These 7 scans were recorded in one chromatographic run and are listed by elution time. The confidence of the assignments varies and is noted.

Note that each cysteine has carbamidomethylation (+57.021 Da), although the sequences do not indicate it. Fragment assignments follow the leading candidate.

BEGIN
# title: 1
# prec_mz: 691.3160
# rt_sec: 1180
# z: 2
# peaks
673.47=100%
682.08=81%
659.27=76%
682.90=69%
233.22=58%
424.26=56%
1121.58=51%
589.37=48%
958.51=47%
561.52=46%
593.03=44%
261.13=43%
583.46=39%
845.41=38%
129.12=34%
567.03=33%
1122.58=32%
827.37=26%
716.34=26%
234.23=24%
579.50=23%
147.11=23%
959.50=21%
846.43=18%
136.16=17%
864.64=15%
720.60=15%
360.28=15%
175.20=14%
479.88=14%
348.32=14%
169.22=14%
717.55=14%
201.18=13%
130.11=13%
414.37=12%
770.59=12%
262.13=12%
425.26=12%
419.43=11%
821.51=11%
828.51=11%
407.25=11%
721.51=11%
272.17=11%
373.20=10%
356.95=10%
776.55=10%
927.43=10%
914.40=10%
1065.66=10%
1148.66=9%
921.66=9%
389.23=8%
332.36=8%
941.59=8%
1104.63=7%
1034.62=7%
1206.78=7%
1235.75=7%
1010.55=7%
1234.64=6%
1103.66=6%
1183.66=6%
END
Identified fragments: [(147.11, "y1"), (234.23, "y2"), (348.32, "y3"), (419.43, "y4"), (716.34, "y6"), (845.41, "y7"), (958.51, "y8"), (479.88, "y8(2+)"), (1121.58, "y9"), (561.52, "y9(2+)"), (1234.64, "y10"), (261.13, "b2"), (424.26, "b3"), (1034.62, "b8"), (1148.66, "b9"), (1235.75, "b10"), (129.12, "y1-H2O"), (827.37, "y7-H2O"), (414.37, "y7-H2O(2+)"), (941.59, "y8-NH3"), (1103.66, "y9-H2O"), (1104.63, "y9-NH3"), (407.25, "b3-NH3"), (233.22, "a2"), (682.08, "prec-H2O(2+)"), (136.16, "imm. Y"), (425.26, "b3+i"), (828.51, "y7-H2O+i"), (846.43, "y7+i"), (959.50, "y8+i"), (1122.58, "y9+i")]
Best hit: M[Oxidation]LYIEHCANSK
Chance of being right: 0.99

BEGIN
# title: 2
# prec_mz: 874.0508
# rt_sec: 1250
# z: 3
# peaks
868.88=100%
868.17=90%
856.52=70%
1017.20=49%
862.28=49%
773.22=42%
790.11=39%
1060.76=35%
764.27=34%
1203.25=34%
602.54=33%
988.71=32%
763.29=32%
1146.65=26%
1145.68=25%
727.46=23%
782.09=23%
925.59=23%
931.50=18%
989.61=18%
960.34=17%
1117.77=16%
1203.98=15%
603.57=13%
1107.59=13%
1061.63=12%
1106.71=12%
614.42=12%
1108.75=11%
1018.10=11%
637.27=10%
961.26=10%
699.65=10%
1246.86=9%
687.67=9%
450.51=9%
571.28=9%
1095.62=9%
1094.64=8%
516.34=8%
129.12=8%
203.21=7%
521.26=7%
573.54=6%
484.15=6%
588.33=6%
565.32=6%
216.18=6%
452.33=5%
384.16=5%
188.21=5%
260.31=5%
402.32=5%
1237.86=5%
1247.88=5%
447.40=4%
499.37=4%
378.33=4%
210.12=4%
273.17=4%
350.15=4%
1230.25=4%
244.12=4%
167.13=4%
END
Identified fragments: [(602.54, "y17(3+)"), (931.50, "y18(2+)"), (960.34, "y19(2+)"), (988.71, "y20(2+)"), (1017.20, "y21(2+)"), (1060.76, "y22(2+)"), (1117.77, "y23(2+)"), (1203.25, "y26(2+)"), (1246.86, "y27(2+)"), (216.18, "b2"), (273.17, "b3"), (588.33, "b7"), (782.09, "b18(2+)"), (1145.68, "b25(2+)"), (129.12, "y1-H2O"), (484.15, "b6-NH3"), (571.28, "b7-NH3"), (773.22, "b18-H2O(2+)"), (925.59, "b21-H2O(2+)"), (188.21, "a2"), (764.27, "b25(3+) or y24(3+)"), (868.17, "prec-H2O(3+)")]
Best hit: QSGGGNSGGGGGGGRPCYSCGEVGHLAK
Chance of being right: 0.90

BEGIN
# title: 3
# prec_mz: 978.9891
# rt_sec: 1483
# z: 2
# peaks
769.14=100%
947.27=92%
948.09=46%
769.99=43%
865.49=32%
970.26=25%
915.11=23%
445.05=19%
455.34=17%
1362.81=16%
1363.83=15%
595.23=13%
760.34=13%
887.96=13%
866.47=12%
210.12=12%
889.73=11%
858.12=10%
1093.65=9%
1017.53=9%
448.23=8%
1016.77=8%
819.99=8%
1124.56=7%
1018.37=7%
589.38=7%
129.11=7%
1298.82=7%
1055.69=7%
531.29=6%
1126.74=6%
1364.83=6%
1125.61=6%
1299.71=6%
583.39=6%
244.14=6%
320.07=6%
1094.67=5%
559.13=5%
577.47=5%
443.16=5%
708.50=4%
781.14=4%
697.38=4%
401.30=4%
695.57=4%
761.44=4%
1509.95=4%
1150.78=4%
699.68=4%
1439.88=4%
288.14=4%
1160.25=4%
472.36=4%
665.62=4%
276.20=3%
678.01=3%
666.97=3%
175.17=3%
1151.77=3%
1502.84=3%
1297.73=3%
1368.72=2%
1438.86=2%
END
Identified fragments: [(244.14, "y2"), (455.34, "y4"), (583.39, "y5"), (1150.78, "y10"), (1362.81, "y12"), (1509.95, "y13"), (320.07, "b3"), (448.23, "b4"), (595.23, "b5"), (1502.84, "b13"), (129.11, "y1-H2O"), (577.47, "b5-H2O"), (970.26, "prec-H2O(2+)"), (1151.77, "y10+i"), (1363.83, "y12+i")]
Best hit: DGM[Oxidation]KFPDM[Oxidation]VHALKPNPK
Chance of being right: 0.90

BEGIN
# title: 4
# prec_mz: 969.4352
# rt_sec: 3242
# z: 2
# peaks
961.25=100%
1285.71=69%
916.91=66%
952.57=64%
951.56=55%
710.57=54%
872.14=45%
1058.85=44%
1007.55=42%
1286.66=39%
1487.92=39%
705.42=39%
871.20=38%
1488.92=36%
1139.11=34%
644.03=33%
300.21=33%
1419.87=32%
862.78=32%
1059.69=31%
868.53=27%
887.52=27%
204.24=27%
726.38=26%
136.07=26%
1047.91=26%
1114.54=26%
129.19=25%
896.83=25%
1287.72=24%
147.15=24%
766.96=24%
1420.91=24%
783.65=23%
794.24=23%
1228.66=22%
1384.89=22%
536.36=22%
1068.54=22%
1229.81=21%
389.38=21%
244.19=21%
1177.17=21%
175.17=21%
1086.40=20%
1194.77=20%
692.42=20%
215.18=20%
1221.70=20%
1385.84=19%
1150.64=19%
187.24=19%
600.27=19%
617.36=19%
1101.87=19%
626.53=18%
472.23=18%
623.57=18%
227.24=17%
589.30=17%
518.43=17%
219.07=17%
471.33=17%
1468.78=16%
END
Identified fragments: [(175.17, "y1"), (726.38, "y5"), (1114.54, "y9"), (1228.66, "y10"), (1285.71, "y11"), (1384.89, "y12"), (219.07, "b2"), (710.57, "b7"), (389.38, "b4-H2O"), (536.36, "b5-H2O"), (692.42, "b7-H2O"), (1194.77, "b12-H2O"), (1229.81, "y10+i"), (1286.66, "y11+i"), (1385.84, "y12+i")]
Best hit: M[Oxidation]ASTFVGNSTSIQEM[Oxidation]FR
Chance of being right: 0.40

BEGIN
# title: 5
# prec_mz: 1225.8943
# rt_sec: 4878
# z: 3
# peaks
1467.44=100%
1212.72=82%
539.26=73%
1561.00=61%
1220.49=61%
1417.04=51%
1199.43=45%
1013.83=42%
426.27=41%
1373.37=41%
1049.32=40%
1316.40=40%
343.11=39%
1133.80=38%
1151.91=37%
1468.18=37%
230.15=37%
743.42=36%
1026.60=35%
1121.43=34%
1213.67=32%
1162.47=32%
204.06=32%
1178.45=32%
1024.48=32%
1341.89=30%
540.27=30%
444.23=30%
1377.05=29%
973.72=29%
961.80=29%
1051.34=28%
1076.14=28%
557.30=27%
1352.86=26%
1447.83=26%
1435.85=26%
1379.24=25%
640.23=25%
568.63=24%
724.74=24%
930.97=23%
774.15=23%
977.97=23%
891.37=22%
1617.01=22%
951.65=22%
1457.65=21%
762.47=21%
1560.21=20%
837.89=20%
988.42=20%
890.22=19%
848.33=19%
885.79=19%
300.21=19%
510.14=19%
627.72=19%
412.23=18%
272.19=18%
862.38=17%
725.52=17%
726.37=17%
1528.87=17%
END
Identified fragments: [(774.15, "y7"), (973.72, "y9"), (1212.72, "y12"), (977.97, "y19(2+)"), (1013.83, "y20(2+)"), (1178.45, "y23(2+)"), (1373.37, "y26(2+)"), (1417.04, "y27(2+)"), (1467.44, "y28(2+)"), (1560.21, "y29(2+)"), (1617.01, "y30(2+)"), (230.15, "b2"), (343.11, "b3"), (444.23, "b4"), (557.30, "b5"), (743.42, "b6"), (426.27, "b4-H2O"), (539.26, "b5-H2O"), (540.27, "b5-H2O+i"), (1213.67, "y12+i")]
Best hit: DNLTLWTSDM[Oxidation]QDDVADDIKEAAPAAAKPADEQQS
Chance of being right: 0.90

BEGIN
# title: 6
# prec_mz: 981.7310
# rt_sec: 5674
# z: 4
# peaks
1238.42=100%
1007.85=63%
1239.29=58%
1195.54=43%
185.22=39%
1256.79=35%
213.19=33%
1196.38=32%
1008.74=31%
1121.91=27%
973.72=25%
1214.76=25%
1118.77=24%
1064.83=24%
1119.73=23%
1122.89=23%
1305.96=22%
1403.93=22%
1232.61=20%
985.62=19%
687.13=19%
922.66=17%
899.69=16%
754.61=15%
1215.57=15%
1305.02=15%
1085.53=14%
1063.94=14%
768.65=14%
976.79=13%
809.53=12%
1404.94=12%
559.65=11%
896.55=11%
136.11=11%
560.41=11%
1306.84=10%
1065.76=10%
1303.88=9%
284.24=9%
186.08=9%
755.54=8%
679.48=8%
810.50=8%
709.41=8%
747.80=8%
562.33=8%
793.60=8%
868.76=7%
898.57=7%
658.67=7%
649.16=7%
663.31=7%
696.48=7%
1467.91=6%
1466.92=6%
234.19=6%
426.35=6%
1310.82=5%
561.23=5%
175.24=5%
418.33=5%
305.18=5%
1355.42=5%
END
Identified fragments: [(234.19, "y2"), (305.18, "y3"), (418.33, "y4"), (696.48, "y6"), (922.66, "y8"), (1118.77, "y10"), (1303.88, "y12"), (1466.92, "y13"), (1007.85, "y18(2+)"), (1121.91, "y20(2+)"), (1195.54, "y21(2+)"), (1238.42, "y33(3+)"), (213.19, "b2"), (284.24, "b3"), (896.55, "b8"), (658.67, "b12(2+)"), (687.13, "b13(2+)"), (768.65, "b14(2+)"), (899.69, "b16(2+)"), (1403.93, "b25(2+)"), (679.48, "y6-NH3"), (426.35, "b4-H2O"), (185.22, "a2"), (809.53, "y7 or b7"), (136.11, "imm. Y"), (1467.91, "y13+i")]
Best hit: VLACDLHSGQSM[Oxidation]GYFDIPVDHVYGQPVILDYLASK
Chance of being right: 0.99

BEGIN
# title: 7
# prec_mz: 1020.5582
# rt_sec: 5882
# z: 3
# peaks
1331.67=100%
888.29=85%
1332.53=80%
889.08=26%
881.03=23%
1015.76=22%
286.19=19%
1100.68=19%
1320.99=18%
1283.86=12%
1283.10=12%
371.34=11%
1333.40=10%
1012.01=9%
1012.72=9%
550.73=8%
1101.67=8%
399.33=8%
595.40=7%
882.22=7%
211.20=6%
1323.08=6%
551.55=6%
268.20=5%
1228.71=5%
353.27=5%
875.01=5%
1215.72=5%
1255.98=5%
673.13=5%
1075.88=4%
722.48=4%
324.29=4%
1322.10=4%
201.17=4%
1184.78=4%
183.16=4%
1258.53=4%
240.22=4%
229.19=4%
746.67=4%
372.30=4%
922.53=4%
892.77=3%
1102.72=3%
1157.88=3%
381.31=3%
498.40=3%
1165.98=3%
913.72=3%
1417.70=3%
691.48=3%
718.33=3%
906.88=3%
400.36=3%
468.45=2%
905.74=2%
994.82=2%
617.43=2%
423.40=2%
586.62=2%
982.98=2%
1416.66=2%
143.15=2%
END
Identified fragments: [(498.40, "y4"), (595.40, "y5"), (1100.68, "y10"), (550.73, "y10(2+)"), (1228.71, "y12"), (1283.10, "y26(2+)"), (1331.67, "y27(2+)"), (888.29, "y27(3+)"), (229.19, "b2"), (286.19, "b3"), (399.33, "b4"), (881.03, "b18(2+)"), (211.20, "b2-H2O"), (268.20, "b3-H2O"), (381.31, "b4-H2O"), (1184.78, "b12-H2O"), (201.17, "a2"), (371.34, "a4"), (400.36, "b4+i"), (1101.67, "y10+i")]
Best hit: EVGLPPGVLNILTGLGTEAGAPLASHPHVDK
Chance of being right: 0.90

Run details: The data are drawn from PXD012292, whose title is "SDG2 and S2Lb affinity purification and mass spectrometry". Sample organism: Arabidopsis thaliana. Sample details: material: seedlings; time: 10 days old. Proteins were digested with trypsin. The instrument used was Orbitrap Fusion. Fragment m/z values are accurate only to about 0.5.